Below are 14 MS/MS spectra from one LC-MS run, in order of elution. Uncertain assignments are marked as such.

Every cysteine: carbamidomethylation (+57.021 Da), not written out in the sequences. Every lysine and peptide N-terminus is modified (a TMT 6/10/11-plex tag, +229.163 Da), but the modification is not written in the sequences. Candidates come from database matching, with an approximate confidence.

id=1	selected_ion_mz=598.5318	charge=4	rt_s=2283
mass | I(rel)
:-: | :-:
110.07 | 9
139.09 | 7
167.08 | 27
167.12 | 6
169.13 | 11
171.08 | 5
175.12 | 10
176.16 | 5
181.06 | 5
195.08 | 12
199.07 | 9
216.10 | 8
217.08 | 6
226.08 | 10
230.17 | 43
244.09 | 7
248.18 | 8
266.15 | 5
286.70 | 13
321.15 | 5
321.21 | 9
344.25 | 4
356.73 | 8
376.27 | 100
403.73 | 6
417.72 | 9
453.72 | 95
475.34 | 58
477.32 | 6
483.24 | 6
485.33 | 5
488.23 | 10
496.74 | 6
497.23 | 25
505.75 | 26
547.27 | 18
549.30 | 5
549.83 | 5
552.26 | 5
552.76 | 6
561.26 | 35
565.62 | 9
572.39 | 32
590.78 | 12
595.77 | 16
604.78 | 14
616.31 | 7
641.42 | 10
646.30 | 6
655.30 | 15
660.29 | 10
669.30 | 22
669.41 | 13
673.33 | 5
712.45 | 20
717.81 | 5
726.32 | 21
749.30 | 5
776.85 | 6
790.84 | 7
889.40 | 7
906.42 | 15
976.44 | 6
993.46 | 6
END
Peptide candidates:
1) RSCGTDSQSENEAS(+79.97)PVK with an M+1 precursor - very high
Labelled peaks:
ion	m/z
internal TD-H2O	199.07
internal SQ	216.10
internal TD	217.08
internal EN-H2O	226.08
tag ion	230.17
internal EN	244.09
y3^2	286.70
y4-H3PO4^2	321.21
y5-H3PO4^2	356.73
y1	376.27
b6^2	453.72
y2	475.34
b7-H2O^2	488.23
b7^2	497.23
b8-H2O^2	552.26
b8-H2O^2 isotope	552.76
b8^2	561.26
y3	572.39
b9-H2O^2	595.77
b9^2	604.78
b3-NH3	616.31
y4-H3PO4	641.42
b10-H2O^2	660.29
b10^2	669.30
b4-NH3	673.33
y5-H3PO4	712.45
b11-NH3^2	717.81
b11^2	726.32
b12^2	790.84
b6-NH3	889.40
b6	906.42
b7-NH3	976.44
b7	993.46

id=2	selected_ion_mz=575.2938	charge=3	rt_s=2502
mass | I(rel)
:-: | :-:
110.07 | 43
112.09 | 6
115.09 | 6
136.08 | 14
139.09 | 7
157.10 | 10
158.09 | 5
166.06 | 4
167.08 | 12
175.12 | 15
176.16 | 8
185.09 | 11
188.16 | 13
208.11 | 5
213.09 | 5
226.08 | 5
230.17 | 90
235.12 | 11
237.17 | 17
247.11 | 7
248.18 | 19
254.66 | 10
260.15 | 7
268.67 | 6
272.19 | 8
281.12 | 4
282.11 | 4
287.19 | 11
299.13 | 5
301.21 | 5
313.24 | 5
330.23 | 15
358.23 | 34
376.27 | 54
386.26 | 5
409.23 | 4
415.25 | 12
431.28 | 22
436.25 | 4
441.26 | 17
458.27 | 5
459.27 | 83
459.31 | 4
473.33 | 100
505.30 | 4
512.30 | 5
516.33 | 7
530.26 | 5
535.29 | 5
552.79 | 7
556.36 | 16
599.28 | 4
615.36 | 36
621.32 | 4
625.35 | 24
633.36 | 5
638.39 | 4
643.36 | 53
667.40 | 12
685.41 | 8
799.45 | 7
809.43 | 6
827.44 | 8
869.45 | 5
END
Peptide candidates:
1) GATPSPSNET(+79.97)PK - very high
Precursor error: +0.0 ppm
Labelled peaks:
ion	m/z
internal PS-CO	157.10
internal PS-H2O	167.08
internal PS	185.09
tag ion	230.17
y2^2	237.17
internal PSN-H2O	281.12
b1	287.19
internal PSN	299.13
a2	330.23
b2	358.23
y1	376.27
a3	431.28
b3-H2O	441.26
b3	459.27
y2	473.33
y3-H3PO4	556.36
a5	615.36
b5-H2O	625.35
b5	643.36
y4-H3PO4	685.41
y5-H3PO4	799.45
b7-H2O	809.43
b7	827.44

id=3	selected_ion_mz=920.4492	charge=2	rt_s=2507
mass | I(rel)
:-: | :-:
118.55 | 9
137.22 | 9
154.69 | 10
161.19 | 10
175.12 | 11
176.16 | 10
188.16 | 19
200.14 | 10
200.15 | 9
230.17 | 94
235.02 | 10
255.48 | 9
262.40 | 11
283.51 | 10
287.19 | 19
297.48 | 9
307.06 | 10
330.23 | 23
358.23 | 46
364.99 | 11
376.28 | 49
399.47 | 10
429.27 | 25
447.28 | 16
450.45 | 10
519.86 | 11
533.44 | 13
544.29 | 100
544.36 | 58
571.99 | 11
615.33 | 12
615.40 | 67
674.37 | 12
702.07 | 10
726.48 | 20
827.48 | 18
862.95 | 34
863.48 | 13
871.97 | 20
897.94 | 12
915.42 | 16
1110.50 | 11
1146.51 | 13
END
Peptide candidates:
1) GAAN(+0.98)AS(+79.97)GSSPDAPAK - moderate
Labelled peaks:
ion	m/z
tag ion	230.17
b1	287.19
a2	330.23
b2	358.23
y1	376.28
b3	429.27
b4	544.29
y3	544.36
b5	615.33
y4	615.40
y6	827.48

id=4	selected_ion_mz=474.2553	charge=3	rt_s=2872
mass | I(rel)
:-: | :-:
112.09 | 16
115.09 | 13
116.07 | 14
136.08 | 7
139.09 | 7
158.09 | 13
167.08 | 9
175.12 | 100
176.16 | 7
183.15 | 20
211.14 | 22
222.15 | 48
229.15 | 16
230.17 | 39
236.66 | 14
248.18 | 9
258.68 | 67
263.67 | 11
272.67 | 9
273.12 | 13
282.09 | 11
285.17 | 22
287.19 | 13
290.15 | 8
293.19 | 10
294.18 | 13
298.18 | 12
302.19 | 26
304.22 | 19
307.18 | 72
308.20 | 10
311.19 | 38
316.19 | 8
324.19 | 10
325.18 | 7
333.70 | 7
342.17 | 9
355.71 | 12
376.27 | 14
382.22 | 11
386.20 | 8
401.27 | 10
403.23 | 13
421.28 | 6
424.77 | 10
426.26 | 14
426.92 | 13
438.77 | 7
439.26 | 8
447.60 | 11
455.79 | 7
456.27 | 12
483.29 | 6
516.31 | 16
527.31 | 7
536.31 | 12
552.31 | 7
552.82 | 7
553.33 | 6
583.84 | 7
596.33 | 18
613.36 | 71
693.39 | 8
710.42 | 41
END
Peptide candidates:
1) GRTS(+79.97)PPLLDR - high
Precursor error: +0.2 ppm
Labelled peaks:
ion	m/z
Imm-R-NH3	112.09
y1-NH3	158.09
y1	175.12
internal PL-CO	183.15
internal PL	211.14
b2^2	222.15
tag ion	230.17
b3-H2O^2	263.67
b3^2	272.67
y2-NH3	273.12
b1	287.19
y2	290.15
y5-H2O^2	298.18
y5^2	307.18
internal PPL	308.20
y6^2	355.71
y3-NH3	386.20
y3	403.23
internal PPLL	421.28
b2-NH3	426.26
internal PLLD	439.26
y4	516.31
b3-NH3	527.31
internal PPLLD	536.31
y5-NH3	596.33
y5	613.36
y6-NH3	693.39
y6	710.42

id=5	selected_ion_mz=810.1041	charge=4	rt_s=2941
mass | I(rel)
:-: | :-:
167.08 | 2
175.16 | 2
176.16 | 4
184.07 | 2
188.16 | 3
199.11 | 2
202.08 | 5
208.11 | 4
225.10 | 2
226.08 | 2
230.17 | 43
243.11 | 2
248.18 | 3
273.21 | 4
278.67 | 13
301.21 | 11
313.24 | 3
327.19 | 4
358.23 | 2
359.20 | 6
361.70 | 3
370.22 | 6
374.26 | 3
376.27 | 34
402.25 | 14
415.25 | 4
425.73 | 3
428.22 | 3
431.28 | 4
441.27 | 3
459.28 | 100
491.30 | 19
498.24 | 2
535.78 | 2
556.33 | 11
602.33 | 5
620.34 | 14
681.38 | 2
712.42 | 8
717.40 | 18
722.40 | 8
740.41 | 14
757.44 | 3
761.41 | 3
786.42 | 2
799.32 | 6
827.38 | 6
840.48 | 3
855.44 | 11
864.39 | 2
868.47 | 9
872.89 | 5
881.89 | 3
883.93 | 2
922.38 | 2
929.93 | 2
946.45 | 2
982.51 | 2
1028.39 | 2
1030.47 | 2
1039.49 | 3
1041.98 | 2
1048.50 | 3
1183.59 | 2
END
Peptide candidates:
1) ATGPPSQNSNIGTGRGS(+79.97)EGDCS(+79.97)PEDK with an M+1 precursor - very low
2) ATGPPSQNS(+79.97)NIGTGRGSEGDCS(+79.97)PEDK with an M+1 precursor - very low
3) ATGPPSQNSNIGT(+79.97)GRGSEGDCS(+79.97)PEDK with an M+1 precursor - very low
4) ATGPPSQNS(+79.97)NIGTGRGS(+79.97)EGDCSPEDK with an M+1 precursor - very low
Labelled peaks for the first candidate:
ion	m/z
internal NS-H2O	184.07
internal NS	202.08
tag ion	230.17
internal QN	243.11
a1	273.21
b1	301.21
y4^2	359.20
a2	374.26
y1	376.27
b2	402.25
a3	431.28
b3-H2O	441.27
b3	459.28
y2	491.30
b4	556.33
y3-H2O	602.33
y3	620.34
a6	712.42
y4	717.40
b6-H2O	722.40
b6	740.41
y5-H3PO4	786.42
a7	840.48
b7	868.47
b17^2	946.45
b8	982.51
b19-H2O^2	1030.47
b19^2	1039.49
b10	1183.59

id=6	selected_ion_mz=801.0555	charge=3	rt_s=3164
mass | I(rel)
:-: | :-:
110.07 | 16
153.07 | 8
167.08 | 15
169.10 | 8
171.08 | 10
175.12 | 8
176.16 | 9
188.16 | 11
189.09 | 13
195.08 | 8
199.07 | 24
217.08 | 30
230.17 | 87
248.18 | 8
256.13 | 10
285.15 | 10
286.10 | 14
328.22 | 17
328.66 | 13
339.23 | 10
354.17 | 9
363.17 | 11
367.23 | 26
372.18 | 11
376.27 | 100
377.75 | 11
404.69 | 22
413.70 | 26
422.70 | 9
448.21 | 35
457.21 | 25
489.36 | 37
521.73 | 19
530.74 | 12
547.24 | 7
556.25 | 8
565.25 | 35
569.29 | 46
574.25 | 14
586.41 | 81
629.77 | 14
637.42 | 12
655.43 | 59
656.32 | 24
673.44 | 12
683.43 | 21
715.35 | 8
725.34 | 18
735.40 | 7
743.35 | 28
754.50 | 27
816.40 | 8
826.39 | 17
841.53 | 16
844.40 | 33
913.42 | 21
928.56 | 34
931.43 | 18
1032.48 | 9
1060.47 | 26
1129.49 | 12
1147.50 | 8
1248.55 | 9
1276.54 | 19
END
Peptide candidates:
1) HSDSSTSESEVSSVS(+79.97)PLK - very high
Precursor error: -0.7 ppm
Labelled peaks:
ion	m/z
Imm-H	110.07
internal ST-H2O	171.08
internal ST	189.09
internal SE-H2O	199.07
internal SE	217.08
tag ion	230.17
b3^2	285.15
y4-H3PO4^2	328.22
b4^2	328.66
a1	339.23
b5-H2O^2	363.17
b1	367.23
b5^2	372.18
y1	376.27
y5-H3PO4^2	377.75
b6-H2O^2	413.70
b6^2	422.70
b7-H2O^2	457.21
y2	489.36
b8-H2O^2	521.73
b8^2	530.74
b9-H2O^2	565.25
b3	569.29
b9^2	574.25
y3	586.41
b10-H2O^2	629.77
y4-H3PO4	655.43
b4	656.32
a5	715.35
b5-H2O	725.34
y4-H2O	735.40
b5	743.35
y5-H3PO4	754.50
a6	816.40
b6-H2O	826.39
y6-H3PO4	841.53
b6	844.40
b7-H2O	913.42
y7-H3PO4	928.56
b7	931.43
a8	1032.48
b8	1060.47
b9-H2O	1129.49
b9	1147.50
a10	1248.55
b10	1276.54

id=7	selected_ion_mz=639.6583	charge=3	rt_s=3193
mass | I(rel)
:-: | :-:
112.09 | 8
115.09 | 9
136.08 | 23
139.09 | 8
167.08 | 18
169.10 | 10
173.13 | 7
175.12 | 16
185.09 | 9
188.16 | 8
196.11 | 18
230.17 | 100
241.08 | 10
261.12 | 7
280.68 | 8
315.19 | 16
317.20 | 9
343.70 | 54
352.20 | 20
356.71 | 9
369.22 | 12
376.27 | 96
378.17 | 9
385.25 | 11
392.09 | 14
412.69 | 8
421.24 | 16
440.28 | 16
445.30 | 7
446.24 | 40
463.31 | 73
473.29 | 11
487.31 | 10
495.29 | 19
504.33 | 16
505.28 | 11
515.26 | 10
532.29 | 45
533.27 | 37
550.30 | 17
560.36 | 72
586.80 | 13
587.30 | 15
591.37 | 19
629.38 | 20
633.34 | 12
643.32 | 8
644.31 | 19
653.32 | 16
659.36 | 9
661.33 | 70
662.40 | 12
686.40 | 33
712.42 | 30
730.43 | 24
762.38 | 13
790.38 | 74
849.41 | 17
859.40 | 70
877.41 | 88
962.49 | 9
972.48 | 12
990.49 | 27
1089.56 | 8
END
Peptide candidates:
1) SESQESLVTS(+79.97)PSK - very high
Precursor error: -0.8 ppm
Labelled peaks:
ion	m/z
internal PS-H2O	167.08
internal PS	185.09
tag ion	230.17
y3^2	280.68
y4-H3PO4^2	315.19
b1	317.20
y1	376.27
y2-H2O	445.30
b2	446.24
y2	463.31
a3	505.28
b3-H2O	515.26
b3	533.27
y3	560.36
y4-H3PO4	629.38
a4	633.34
b4-H2O	643.32
b4-NH3	644.31
b4	661.33
y5-H3PO4	730.43
a5	762.38
b5	790.38
a6	849.41
b6-H2O	859.40
b6	877.41
a7	962.49
b7-H2O	972.48
b7	990.49
b8	1089.56

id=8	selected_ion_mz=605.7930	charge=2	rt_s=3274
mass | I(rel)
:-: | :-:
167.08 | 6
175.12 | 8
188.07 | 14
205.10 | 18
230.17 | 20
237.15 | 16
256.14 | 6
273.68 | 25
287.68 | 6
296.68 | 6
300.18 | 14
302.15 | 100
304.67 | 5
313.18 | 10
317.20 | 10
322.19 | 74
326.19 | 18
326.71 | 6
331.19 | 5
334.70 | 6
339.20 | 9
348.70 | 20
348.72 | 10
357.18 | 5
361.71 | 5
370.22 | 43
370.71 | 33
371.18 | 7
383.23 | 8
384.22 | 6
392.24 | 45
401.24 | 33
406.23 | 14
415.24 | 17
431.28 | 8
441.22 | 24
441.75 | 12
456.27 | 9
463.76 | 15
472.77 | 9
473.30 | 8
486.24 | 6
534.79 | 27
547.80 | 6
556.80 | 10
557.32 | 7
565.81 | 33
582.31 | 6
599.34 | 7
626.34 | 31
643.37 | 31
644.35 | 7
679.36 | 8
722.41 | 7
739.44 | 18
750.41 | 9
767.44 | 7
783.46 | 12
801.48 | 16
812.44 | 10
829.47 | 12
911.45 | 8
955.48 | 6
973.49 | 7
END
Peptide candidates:
1) SRTS(+79.97)PAPW - very high
Precursor error: -2.6 ppm
Labelled peaks:
ion	m/z
y1	205.10
tag ion	230.17
y2	302.15
b1	317.20
b4-H3PO4^2	322.19
b5-H3PO4^2	370.71
b4^2	371.18
b6-H3PO4^2	406.23
b2-NH3	456.27
b2	473.30
precursor-H3PO4^2	556.80
b3-NH3	557.32
b4-H3PO4	643.37

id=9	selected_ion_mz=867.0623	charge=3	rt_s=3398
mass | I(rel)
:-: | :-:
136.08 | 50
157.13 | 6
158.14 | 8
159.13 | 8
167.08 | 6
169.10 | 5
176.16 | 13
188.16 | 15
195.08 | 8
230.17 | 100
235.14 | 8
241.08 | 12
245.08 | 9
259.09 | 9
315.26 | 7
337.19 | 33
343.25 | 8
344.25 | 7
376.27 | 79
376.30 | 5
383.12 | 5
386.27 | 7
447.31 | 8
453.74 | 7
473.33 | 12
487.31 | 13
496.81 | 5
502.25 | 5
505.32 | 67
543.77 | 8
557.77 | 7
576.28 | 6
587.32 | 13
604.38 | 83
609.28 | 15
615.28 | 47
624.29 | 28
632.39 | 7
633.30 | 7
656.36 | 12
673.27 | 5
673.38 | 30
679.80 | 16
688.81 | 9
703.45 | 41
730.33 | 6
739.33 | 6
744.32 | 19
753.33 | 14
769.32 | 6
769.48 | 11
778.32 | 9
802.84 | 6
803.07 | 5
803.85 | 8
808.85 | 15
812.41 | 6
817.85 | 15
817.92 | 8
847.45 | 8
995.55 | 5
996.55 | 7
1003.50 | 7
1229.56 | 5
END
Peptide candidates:
1) RTADSSSS(+79.97)EDEEEYVVEK with an M+1 precursor - low
2) RTADSSS(+79.97)SEDEEEYVVEK with an M+1 precursor - very low
Labelled peaks for the first candidate:
ion	m/z
Imm-Y	136.08
tag ion	230.17
internal EE-H2O	241.08
internal ED	245.08
internal EE	259.09
b4^2	337.19
y1	376.27
b1	386.27
y2-H2O	487.31
b8-H3PO4^2	502.25
y2	505.32
y3	604.38
b10-H3PO4^2	624.29
b4-NH3	656.36
b10^2	673.27
b4	673.38
b11-H3PO4^2	688.81
y4	703.45
b12-H3PO4^2	753.33
b13-H3PO4^2	817.85
b6	847.45
y6	995.55
y6 isotope	996.55
b8-H3PO4	1003.50

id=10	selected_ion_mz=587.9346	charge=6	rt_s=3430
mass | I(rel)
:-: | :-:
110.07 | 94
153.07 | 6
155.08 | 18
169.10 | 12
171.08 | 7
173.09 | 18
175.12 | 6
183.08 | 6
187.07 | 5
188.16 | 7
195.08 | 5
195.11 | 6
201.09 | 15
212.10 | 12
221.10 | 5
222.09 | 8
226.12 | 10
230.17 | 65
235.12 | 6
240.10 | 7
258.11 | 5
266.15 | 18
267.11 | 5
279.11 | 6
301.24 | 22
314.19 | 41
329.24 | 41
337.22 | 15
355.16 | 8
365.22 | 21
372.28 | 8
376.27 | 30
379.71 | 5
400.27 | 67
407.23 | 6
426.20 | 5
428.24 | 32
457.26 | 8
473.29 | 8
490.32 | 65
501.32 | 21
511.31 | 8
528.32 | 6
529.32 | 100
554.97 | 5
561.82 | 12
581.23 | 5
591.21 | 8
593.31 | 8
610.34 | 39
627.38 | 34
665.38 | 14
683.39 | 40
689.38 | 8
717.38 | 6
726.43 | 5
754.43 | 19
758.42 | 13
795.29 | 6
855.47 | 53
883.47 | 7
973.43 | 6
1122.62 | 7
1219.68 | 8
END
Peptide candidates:
1) VAEPGAEAT(+79.97)S(+79.97)STGEESGSEHPPAVPMHNK with an M+1 precursor - very low
2) VAEPGAEAT(+79.97)SSTGEES(+79.97)GSEHPPAVPMHNK with an M+1 precursor - very low
3) VAEPGAEAT(+79.97)SS(+79.97)TGEESGSEHPPAVPMHNK with an M+1 precursor - very low
4) VAEPGAEAT(+79.97)SSTGEESGS(+79.97)EHPPAVPMHNK with an M+1 precursor - very low
Labelled peaks for the first candidate:
ion	m/z
Imm-H	110.07
internal PG	155.08
internal PA	169.10
internal AE-CO	173.09
internal AE-H2O	183.08
internal GE	187.07
internal PP	195.11
internal AE	201.09
internal PGA	226.12
tag ion	230.17
internal HP	235.12
internal GAE-H2O	240.10
internal GAE	258.11
internal PPA	266.15
internal EH	267.11
a1	301.24
y3^2	314.19
b1	329.24
internal AEPG	355.16
internal PPAV	365.22
a2	372.28
y1	376.27
y4^2	379.71
b2	400.27
y9^3	407.23
internal PGAEA	426.20
y5^2	428.24
y2-NH3	473.29
y2	490.32
a3	501.32
b3-H2O	511.31
b3	529.32
y8^2	561.82
internal PPAVPM	593.31
y9^2	610.34
y3	627.38
b5-H2O	665.38
b5	683.39
a6	726.43
b6	754.43
y4	758.42
y5	855.47
b7	883.47
y8	1122.62
y9	1219.68

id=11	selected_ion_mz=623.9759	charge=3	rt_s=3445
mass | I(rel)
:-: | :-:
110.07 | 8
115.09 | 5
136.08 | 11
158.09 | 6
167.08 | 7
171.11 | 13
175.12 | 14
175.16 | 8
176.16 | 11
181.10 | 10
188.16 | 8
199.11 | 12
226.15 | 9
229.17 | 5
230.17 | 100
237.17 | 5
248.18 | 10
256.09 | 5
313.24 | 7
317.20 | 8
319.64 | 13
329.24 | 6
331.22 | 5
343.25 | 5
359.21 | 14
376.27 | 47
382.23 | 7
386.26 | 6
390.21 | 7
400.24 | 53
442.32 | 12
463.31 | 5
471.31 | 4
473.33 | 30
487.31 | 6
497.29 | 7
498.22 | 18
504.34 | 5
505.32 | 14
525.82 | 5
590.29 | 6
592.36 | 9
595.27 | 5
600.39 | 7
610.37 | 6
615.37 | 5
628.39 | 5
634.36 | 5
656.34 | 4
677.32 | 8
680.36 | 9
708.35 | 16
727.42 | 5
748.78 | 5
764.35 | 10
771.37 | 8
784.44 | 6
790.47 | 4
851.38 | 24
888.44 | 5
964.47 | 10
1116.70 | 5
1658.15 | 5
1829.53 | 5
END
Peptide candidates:
1) ST(+79.97)PLPTISSSAENTR - very high
Precursor error: -1.3 ppm
Labelled peaks:
ion	m/z
y1-NH3	158.09
y1	175.12
tag ion	230.17
b1	317.20
y3	390.21
b2-H3PO4	400.24
b3-H3PO4	497.29
b2	498.22
y5	590.29
b3	595.27
b4-H3PO4	610.37
y6	677.32
a4	680.36
b4	708.35
y7	764.35
y8	851.38
b6-H2O	888.44
y9	964.47

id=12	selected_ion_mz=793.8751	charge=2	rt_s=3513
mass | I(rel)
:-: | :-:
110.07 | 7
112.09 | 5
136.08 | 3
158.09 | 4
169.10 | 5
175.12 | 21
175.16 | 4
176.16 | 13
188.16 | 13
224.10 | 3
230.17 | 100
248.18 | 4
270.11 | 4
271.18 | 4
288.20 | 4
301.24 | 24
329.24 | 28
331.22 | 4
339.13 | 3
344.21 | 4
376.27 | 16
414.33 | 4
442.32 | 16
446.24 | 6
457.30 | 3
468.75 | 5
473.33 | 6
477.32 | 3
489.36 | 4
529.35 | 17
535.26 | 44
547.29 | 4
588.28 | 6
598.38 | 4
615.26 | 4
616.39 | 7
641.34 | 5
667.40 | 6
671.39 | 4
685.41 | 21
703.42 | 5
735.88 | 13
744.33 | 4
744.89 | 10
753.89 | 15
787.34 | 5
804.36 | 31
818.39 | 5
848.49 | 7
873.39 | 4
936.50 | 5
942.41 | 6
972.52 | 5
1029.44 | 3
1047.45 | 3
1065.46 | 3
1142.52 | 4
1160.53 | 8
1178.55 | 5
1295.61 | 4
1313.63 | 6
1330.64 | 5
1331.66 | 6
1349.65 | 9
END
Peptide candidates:
1) VLSSS(+79.97)PGDSCLR - very high
Precursor error: -1.1 ppm
Labelled peaks:
ion	m/z
Imm-R-NH3	112.09
y1-NH3	158.09
y1	175.12
tag ion	230.17
internal PGD	270.11
y2-NH3	271.18
y2	288.20
a1	301.24
b1	329.24
a2	414.33
b2	442.32
b3	529.35
y4	535.26
b4-H2O	598.38
b4	616.39
b5-H3PO4	685.41
precursor-H3PO4^2	744.89
y7-NH3	787.34
y7	804.36
y8-H3PO4	873.39
y10-H3PO4	1047.45
y11-H3PO4	1160.53

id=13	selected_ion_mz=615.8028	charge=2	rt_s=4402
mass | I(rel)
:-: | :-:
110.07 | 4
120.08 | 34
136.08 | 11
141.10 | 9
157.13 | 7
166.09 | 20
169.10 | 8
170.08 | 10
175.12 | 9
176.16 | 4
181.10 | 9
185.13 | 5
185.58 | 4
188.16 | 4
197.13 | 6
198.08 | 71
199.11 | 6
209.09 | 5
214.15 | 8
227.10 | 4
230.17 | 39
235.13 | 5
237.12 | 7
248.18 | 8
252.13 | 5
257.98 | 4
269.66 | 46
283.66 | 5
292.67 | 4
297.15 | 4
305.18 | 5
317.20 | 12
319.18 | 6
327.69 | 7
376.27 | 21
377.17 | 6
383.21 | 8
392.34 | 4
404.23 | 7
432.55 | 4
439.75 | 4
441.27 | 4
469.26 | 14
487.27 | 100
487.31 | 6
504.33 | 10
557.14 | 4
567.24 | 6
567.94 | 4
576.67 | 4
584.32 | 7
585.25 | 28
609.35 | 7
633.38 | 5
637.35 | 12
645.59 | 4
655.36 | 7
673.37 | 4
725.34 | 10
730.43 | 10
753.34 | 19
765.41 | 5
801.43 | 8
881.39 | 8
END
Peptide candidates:
1) SST(+79.97)PAQLAF - high
Precursor error: +1.2 ppm
Labelled peaks:
ion	m/z
Imm-F	120.08
y1	166.09
tag ion	230.17
y2	237.12
internal PAQ	297.15
b1	317.20
b2	404.23
b3-H3PO4	487.27
b3-H2O	567.24
b4-H3PO4	584.32
b3	585.25
b5-H3PO4	655.36
a5	725.34
b5	753.34
b6	881.39

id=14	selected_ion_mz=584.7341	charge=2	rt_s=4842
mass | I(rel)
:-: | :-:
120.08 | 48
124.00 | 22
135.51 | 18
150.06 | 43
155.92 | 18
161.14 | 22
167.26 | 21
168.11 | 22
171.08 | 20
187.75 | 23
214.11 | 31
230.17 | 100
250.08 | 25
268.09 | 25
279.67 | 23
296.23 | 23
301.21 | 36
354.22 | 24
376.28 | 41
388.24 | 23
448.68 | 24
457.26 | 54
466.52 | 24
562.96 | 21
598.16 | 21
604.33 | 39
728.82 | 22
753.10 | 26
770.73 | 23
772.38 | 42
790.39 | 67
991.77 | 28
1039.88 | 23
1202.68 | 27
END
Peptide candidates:
1) ASS(+79.97)FADMM - very high
Precursor error: -0.7 ppm
Labelled peaks:
ion	m/z
Imm-F	120.08
y1	150.06
tag ion	230.17
b1	301.21
b2	388.24
b3-H3PO4	457.26
b4-H3PO4	604.33
b6-H3PO4	790.39

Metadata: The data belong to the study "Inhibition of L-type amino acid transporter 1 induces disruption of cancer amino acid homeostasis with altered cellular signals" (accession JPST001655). The sample analysed here came from Homo sapiens. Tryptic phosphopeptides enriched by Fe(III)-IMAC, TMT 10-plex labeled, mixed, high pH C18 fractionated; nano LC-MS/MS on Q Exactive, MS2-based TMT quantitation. Proteins were cut into peptides with trypsin. Data were collected on Q Exactive.